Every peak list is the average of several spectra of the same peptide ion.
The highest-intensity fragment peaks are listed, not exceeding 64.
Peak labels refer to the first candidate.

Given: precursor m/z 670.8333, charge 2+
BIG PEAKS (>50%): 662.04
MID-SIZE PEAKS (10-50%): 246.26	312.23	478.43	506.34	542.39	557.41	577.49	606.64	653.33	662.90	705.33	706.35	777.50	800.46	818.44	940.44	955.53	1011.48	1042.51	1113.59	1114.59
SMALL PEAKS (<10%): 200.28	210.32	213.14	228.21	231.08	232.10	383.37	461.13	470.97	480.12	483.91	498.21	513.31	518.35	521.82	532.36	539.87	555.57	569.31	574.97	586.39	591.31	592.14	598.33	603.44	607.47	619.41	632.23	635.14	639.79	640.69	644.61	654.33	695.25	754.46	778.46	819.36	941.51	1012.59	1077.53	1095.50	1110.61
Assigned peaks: 662.04 is prec-H2O++, 940.44 is y8, 1011.48 is y9, 706.35 is y6, 312.23 is b3-H2O, 246.26 is y2, 506.34 is y9++, 777.50 is y7, 606.64 is y11++, 1095.50 is b10, 213.14 is b2-H2O, 569.31 is y5, 1110.61 is y10, 498.21 is y4, 228.21 is y2-H2O, 941.51 is y8 M+1, 754.46 is b7-H2O, 1077.53 is b10-H2O, 778.46 is y7 M+1, 231.08 is b2, 1012.59 is y9 M+1
Call: ETVAYAHAHDVK 99%
Chemical formula: C59H89N17O19
Calculated mass: 1339.6521 Da
Bond coverage: 9 of 11
Species: Escherichia coli

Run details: Sample source (organism): Escherichia coli. Fragmentation technique: HCD. Fragment m/z values are accurate only to about 0.5.